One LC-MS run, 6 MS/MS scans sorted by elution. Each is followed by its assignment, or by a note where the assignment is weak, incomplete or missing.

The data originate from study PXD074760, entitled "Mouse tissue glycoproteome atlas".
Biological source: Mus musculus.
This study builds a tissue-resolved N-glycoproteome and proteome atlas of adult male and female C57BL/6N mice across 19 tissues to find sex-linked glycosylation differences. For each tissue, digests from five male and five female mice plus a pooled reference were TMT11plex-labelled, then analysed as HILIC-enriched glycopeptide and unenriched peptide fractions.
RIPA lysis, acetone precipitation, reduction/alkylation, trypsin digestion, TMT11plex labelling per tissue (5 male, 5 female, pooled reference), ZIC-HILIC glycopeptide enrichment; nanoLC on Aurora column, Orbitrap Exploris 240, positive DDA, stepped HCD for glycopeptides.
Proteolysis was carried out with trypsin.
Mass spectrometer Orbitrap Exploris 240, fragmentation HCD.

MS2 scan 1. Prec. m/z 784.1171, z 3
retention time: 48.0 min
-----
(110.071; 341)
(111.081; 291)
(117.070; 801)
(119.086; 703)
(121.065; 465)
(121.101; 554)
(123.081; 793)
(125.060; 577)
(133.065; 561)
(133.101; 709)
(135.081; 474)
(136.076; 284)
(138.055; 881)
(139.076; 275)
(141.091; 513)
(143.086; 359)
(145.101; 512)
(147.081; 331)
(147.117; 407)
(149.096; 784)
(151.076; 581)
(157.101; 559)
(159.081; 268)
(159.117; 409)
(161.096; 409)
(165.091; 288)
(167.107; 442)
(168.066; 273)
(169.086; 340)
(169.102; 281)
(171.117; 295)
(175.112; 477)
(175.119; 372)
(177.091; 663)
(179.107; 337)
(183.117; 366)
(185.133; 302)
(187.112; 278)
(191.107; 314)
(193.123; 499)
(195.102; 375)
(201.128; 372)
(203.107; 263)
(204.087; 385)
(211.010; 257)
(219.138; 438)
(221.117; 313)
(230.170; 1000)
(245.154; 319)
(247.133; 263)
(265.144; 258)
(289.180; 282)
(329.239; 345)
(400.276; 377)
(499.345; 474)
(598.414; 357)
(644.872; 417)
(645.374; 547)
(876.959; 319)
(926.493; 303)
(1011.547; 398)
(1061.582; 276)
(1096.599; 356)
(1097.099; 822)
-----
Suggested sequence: (tmt)-VAVVAGYGDVGK(tmt)GC(cam)AQALR picked at isotope +1 (prob. 40%)
Explained peaks:
-----
(110.071; 341) ?
(111.081; 291) ?
(117.070; 801) ?
(119.086; 703) ?
(121.065; 465) ?
(121.101; 554) ?
(123.081; 793) ?
(125.060; 577) ?
(133.065; 561) ?
(133.101; 709) ?
(135.081; 474) ?
(136.076; 284) imm. Y
(138.055; 881) ?
(139.076; 275) ?
(141.091; 513) ?
(143.086; 359) ?
(145.101; 512) ?
(147.081; 331) ?
(147.117; 407) ?
(149.096; 784) ?
(151.076; 581) ?
(157.101; 559) ?
(159.081; 268) ?
(159.117; 409) ?
(161.096; 409) ?
(165.091; 288) ?
(167.107; 442) ?
(168.066; 273) ?
(169.086; 340) ?
(169.102; 281) ?
(171.117; 295) ?
(175.112; 477) ?
(175.119; 372) y1
(177.091; 663) ?
(179.107; 337) ?
(183.117; 366) ?
(185.133; 302) ?
(187.112; 278) ?
(191.107; 314) ?
(193.123; 499) ?
(195.102; 375) ?
(201.128; 372) ?
(203.107; 263) ?
(204.087; 385) ?
(211.010; 257) ?
(219.138; 438) ?
(221.117; 313) ?
(230.170; 1000) tag ion
(245.154; 319) ?
(247.133; 263) ?
(265.144; 258) ?
(289.180; 282) ?
(329.239; 345) b1
(400.276; 377) b2
(499.345; 474) b3
(598.414; 357) b4
(644.872; 417) y10++
(645.374; 547) y10++ iso1
(876.959; 319) ?
(926.493; 303) ?
(1011.547; 398) ?
(1061.582; 276) b9
(1096.599; 356) ?
(1097.099; 822) ?
-----

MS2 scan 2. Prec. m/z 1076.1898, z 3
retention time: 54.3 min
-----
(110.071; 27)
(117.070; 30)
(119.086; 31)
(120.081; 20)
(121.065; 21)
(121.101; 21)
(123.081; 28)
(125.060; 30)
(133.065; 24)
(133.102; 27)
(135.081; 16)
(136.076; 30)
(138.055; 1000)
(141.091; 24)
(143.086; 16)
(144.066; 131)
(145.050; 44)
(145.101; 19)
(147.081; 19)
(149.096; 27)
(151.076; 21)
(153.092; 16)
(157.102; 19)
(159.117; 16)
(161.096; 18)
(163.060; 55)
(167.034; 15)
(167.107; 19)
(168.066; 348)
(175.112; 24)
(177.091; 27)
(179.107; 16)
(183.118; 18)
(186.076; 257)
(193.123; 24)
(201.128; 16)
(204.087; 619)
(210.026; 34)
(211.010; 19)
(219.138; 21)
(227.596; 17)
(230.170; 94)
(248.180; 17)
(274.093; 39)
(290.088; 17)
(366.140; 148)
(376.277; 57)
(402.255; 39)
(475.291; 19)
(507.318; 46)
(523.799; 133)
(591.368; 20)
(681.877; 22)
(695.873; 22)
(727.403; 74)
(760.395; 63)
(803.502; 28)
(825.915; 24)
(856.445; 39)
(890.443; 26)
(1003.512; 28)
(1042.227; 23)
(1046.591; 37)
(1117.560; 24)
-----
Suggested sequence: (tmt)-TK(tmt)DQN(deam)GTWEMESNENFEGYMK(tmt) (prob. 90%) or (tmt)-TK(tmt)DQ(deam)NGTWEMESNENFEGYMK(tmt) (prob. 5%)
Modifications: a TMT 6/10/11-plex tag on the N-terminus, a TMT 6/10/11-plex tag on K2, deamidation on N5 and a TMT 6/10/11-plex tag on K21; Formula: C131[13C]12H215N30[15N]3O47S2
Explained peaks for the leading candidate:
-----
(110.071; 27) ?
(117.070; 30) ?
(119.086; 31) ?
(120.081; 20) imm. F
(121.065; 21) ?
(121.101; 21) ?
(123.081; 28) ?
(125.060; 30) ?
(133.065; 24) ?
(133.102; 27) ?
(135.081; 16) ?
(136.076; 30) imm. Y
(138.055; 1000) ?
(141.091; 24) ?
(143.086; 16) ?
(144.066; 131) ?
(145.050; 44) ?
(145.101; 19) ?
(147.081; 19) ?
(149.096; 27) ?
(151.076; 21) ?
(153.092; 16) ?
(157.102; 19) ?
(159.117; 16) ?
(161.096; 18) ?
(163.060; 55) ?
(167.034; 15) ?
(167.107; 19) ?
(168.066; 348) ?
(175.112; 24) ?
(177.091; 27) ?
(179.107; 16) ?
(183.118; 18) ?
(186.076; 257) ?
(193.123; 24) ?
(201.128; 16) ?
(204.087; 619) ?
(210.026; 34) ?
(211.010; 19) ?
(219.138; 21) ?
(227.596; 17) ?
(230.170; 94) tag ion
(248.180; 17) ?
(274.093; 39) ?
(290.088; 17) ?
(366.140; 148) ?
(376.277; 57) y1
(402.255; 39) b3++
(475.291; 19) ?
(507.318; 46) y2
(523.799; 133) b5++
(591.368; 20) ?
(681.877; 22) ?
(695.873; 22) b8++
(727.403; 74) y4
(760.395; 63) b9++
(803.502; 28) b3
(825.915; 24) b10++
(856.445; 39) y5
(890.443; 26) b11++
(1003.512; 28) y6
(1042.227; 23) ?
(1046.591; 37) b5
(1117.560; 24) y7
-----

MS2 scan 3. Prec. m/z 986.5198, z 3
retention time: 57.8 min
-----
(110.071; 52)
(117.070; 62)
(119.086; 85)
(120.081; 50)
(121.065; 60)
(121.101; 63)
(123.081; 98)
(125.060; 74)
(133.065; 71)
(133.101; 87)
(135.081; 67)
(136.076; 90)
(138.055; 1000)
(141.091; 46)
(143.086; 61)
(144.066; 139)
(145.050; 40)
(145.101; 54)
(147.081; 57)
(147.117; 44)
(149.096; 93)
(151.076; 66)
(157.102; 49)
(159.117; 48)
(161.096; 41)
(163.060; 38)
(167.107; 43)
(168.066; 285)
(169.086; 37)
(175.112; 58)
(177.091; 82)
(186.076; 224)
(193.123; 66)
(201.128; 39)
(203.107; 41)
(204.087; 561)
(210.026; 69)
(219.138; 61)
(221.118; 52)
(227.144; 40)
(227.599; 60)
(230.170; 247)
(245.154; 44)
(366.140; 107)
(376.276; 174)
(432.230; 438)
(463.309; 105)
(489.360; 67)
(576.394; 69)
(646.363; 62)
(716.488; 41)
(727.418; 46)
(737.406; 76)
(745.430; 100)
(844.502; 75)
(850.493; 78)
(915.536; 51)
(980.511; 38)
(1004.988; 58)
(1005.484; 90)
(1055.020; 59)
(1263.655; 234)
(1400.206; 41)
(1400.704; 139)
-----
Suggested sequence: (tmt)-SDPVVSYRETVSEESN(deam)VLC(cam)LSK(tmt) (prob. 50%)
Explained peaks:
-----
(110.071; 52) ?
(117.070; 62) ?
(119.086; 85) ?
(120.081; 50) ?
(121.065; 60) ?
(121.101; 63) ?
(123.081; 98) ?
(125.060; 74) ?
(133.065; 71) ?
(133.101; 87) ?
(135.081; 67) ?
(136.076; 90) imm. Y
(138.055; 1000) ?
(141.091; 46) ?
(143.086; 61) ?
(144.066; 139) ?
(145.050; 40) ?
(145.101; 54) ?
(147.081; 57) ?
(147.117; 44) ?
(149.096; 93) ?
(151.076; 66) ?
(157.102; 49) ?
(159.117; 48) ?
(161.096; 41) ?
(163.060; 38) ?
(167.107; 43) ?
(168.066; 285) ?
(169.086; 37) ?
(175.112; 58) ?
(177.091; 82) ?
(186.076; 224) ?
(193.123; 66) ?
(201.128; 39) ?
(203.107; 41) ?
(204.087; 561) ?
(210.026; 69) ?
(219.138; 61) ?
(221.118; 52) ?
(227.144; 40) ?
(227.599; 60) ?
(230.170; 247) tag ion
(245.154; 44) ?
(366.140; 107) ?
(376.276; 174) y1
(432.230; 438) b2
(463.309; 105) y2
(489.360; 67) ?
(576.394; 69) y3
(646.363; 62) ?
(716.488; 41) ?
(727.418; 46) b5
(737.406; 76) ?
(745.430; 100) ?
(844.502; 75) ?
(850.493; 78) ?
(915.536; 51) ?
(980.511; 38) parent-H2O+++
(1004.988; 58) ?
(1005.484; 90) b16++
(1055.020; 59) b17++
(1263.655; 234) y20++
(1400.206; 41) ?
(1400.704; 139) ?
-----

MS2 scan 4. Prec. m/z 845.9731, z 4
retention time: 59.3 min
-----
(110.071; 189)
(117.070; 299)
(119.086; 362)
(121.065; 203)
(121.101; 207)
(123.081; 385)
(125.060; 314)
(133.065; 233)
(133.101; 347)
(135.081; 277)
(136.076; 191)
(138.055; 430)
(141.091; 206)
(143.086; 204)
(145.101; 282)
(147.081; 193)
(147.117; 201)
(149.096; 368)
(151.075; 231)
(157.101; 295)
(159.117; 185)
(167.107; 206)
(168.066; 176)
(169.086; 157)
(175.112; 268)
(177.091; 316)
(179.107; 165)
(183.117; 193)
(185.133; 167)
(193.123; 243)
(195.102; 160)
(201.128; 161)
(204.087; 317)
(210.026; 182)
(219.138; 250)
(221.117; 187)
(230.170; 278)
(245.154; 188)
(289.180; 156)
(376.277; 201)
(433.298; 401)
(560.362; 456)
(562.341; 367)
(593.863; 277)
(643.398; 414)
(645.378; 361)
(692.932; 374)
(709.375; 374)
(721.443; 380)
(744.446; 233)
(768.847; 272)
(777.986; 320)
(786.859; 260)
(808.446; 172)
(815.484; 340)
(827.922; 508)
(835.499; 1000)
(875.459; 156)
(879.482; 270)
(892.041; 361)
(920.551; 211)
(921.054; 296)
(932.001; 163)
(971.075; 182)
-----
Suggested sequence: (tmt)-ASEAIK(tmt)GAVVGIDLGTTNSC(cam)VAVM(ox)EGK(tmt) (prob. 99%)
Modifications: a TMT 6/10/11-plex tag on the N-terminus, a TMT 6/10/11-plex tag on K6, carbamidomethylation on C20, oxidation on M24 and a TMT 6/10/11-plex tag on K27; Formula: C136[13C]12H253N34[15N]3O47S2; Cleavage: one end was not made by the enzyme
Explained peaks:
-----
(110.071; 189) ?
(117.070; 299) ?
(119.086; 362) ?
(121.065; 203) ?
(121.101; 207) ?
(123.081; 385) ?
(125.060; 314) ?
(133.065; 233) ?
(133.101; 347) ?
(135.081; 277) ?
(136.076; 191) ?
(138.055; 430) ?
(141.091; 206) ?
(143.086; 204) ?
(145.101; 282) ?
(147.081; 193) ?
(147.117; 201) ?
(149.096; 368) ?
(151.075; 231) ?
(157.101; 295) ?
(159.117; 185) ?
(167.107; 206) ?
(168.066; 176) ?
(169.086; 157) ?
(175.112; 268) ?
(177.091; 316) ?
(179.107; 165) ?
(183.117; 193) ?
(185.133; 167) ?
(193.123; 243) ?
(195.102; 160) ?
(201.128; 161) ?
(204.087; 317) ?
(210.026; 182) ?
(219.138; 250) ?
(221.117; 187) ?
(230.170; 278) tag ion
(245.154; 188) ?
(289.180; 156) ?
(376.277; 201) y1
(433.298; 401) y2
(560.362; 456) ?
(562.341; 367) y3
(593.863; 277) b8++
(643.398; 414) b9++
(645.378; 361) y4-CH4SO
(692.932; 374) b10++
(709.375; 374) y4
(721.443; 380) b11++
(744.446; 233) y5-CH4SO
(768.847; 272) ?
(777.986; 320) b12++
(786.859; 260) ?
(808.446; 172) y5
(815.484; 340) y6-CH4SO
(827.922; 508) ?
(835.499; 1000) b13++
(875.459; 156) ?
(879.482; 270) y6
(892.041; 361) b14++
(920.551; 211) b15++
(921.054; 296) b15++ iso1
(932.001; 163) ?
(971.075; 182) b16++
-----

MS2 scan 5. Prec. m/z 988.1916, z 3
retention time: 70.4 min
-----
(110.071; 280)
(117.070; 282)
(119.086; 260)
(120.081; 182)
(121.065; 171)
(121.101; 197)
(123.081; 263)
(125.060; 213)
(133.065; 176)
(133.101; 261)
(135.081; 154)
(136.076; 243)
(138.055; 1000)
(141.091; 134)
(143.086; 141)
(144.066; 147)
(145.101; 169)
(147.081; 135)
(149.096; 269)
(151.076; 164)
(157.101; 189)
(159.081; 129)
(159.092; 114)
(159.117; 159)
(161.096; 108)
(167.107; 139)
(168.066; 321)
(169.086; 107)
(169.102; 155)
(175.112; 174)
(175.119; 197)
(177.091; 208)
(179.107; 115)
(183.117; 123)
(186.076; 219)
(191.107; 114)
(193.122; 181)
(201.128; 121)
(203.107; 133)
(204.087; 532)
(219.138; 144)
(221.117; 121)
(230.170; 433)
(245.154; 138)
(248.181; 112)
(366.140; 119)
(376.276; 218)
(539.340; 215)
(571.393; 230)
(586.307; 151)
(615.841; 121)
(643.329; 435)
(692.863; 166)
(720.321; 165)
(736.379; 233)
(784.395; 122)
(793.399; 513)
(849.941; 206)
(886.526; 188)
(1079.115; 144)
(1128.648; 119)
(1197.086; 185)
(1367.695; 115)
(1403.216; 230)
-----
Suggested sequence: (tmt)-TNC(cam)DLYEK(tmt)LGEYGFQN(deam)AILVR (prob. 35%) or (tmt)-TNC(cam)DLYEK(tmt)LGEYGFQ(deam)NAILVR (prob. 15%)
Explained peaks for the leading candidate:
-----
(110.071; 280) ?
(117.070; 282) ?
(119.086; 260) ?
(120.081; 182) imm. F
(121.065; 171) ?
(121.101; 197) ?
(123.081; 263) ?
(125.060; 213) ?
(133.065; 176) ?
(133.101; 261) ?
(135.081; 154) ?
(136.076; 243) imm. Y
(138.055; 1000) ?
(141.091; 134) ?
(143.086; 141) ?
(144.066; 147) ?
(145.101; 169) ?
(147.081; 135) ?
(149.096; 269) ?
(151.076; 164) ?
(157.101; 189) ?
(159.081; 129) ?
(159.092; 114) ?
(159.117; 159) ?
(161.096; 108) ?
(167.107; 139) ?
(168.066; 321) ?
(169.086; 107) ?
(169.102; 155) ?
(175.112; 174) ?
(175.119; 197) y1
(177.091; 208) ?
(179.107; 115) ?
(183.117; 123) ?
(186.076; 219) ?
(191.107; 114) ?
(193.122; 181) ?
(201.128; 121) ?
(203.107; 133) ?
(204.087; 532) ?
(219.138; 144) ?
(221.117; 121) ?
(230.170; 433) tag ion
(245.154; 138) ?
(248.181; 112) ?
(366.140; 119) ?
(376.276; 218) ?
(539.340; 215) ?
(571.393; 230) y5
(586.307; 151) ?
(615.841; 121) ?
(643.329; 435) ?
(692.863; 166) ?
(720.321; 165) b4
(736.379; 233) ?
(784.395; 122) ?
(793.399; 513) ?
(849.941; 206) ?
(886.526; 188) ?
(1079.115; 144) ?
(1128.648; 119) ?
(1197.086; 185) ?
(1367.695; 115) y12
(1403.216; 230) ?
-----

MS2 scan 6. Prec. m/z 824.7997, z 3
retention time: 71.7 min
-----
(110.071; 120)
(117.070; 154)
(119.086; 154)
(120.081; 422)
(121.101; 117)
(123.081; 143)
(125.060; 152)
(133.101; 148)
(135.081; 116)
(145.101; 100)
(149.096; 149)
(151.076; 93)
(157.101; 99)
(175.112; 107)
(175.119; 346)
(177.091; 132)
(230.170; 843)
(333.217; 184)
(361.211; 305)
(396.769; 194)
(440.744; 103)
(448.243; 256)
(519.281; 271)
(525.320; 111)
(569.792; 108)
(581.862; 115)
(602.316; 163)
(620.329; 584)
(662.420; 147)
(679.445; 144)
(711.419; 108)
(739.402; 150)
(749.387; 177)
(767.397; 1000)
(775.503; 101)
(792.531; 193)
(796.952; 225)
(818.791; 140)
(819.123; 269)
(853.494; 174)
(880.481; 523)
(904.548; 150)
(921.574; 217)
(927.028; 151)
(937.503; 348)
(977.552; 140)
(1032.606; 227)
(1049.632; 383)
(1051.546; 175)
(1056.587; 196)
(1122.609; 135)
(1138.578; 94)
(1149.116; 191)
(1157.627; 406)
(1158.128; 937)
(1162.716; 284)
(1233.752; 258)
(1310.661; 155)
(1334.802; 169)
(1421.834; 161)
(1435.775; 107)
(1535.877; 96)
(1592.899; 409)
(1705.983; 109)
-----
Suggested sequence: (tmt)-MSATFIGNSTAIQELFK(tmt)R (prob. 90%)
Modifications: a TMT 6/10/11-plex tag on the N-terminus and a TMT 6/10/11-plex tag on K17; Formula: C105[13C]8H184N26[15N]2O31S
Explained peaks:
-----
(110.071; 120) ?
(117.070; 154) ?
(119.086; 154) ?
(120.081; 422) imm. F
(121.101; 117) ?
(123.081; 143) ?
(125.060; 152) ?
(133.101; 148) ?
(135.081; 116) ?
(145.101; 100) ?
(149.096; 149) ?
(151.076; 93) ?
(157.101; 99) ?
(175.112; 107) ?
(175.119; 346) y1
(177.091; 132) ?
(230.170; 843) tag ion
(333.217; 184) a1
(361.211; 305) b1
(396.769; 194) y4++
(440.744; 103) ?
(448.243; 256) b2
(519.281; 271) b3
(525.320; 111) y6++
(569.792; 108) ?
(581.862; 115) y7++
(602.316; 163) b4-H2O
(620.329; 584) b4
(662.420; 147) y3-NH3
(679.445; 144) y3
(711.419; 108) y10++
(739.402; 150) a5
(749.387; 177) b5-H2O
(767.397; 1000) b5
(775.503; 101) y4-NH3
(792.531; 193) y4
(796.952; 225) y12++
(818.791; 140) parent-H2O+++
(819.123; 269) parent-NH3+++
(853.494; 174) y13++
(880.481; 523) b6
(904.548; 150) y5-NH3
(921.574; 217) y5
(927.028; 151) y14++
(937.503; 348) b7
(977.552; 140) y15++
(1032.606; 227) y6-NH3
(1049.632; 383) y6
(1051.546; 175) b8
(1056.587; 196) y17++
(1122.609; 135) ?
(1138.578; 94) b9
(1149.116; 191) ?
(1157.627; 406) ?
(1158.128; 937) ?
(1162.716; 284) y7
(1233.752; 258) y8
(1310.661; 155) b11
(1334.802; 169) y9
(1421.834; 161) y10
(1435.775; 107) ?
(1535.877; 96) y11
(1592.899; 409) y12
(1705.983; 109) y13
-----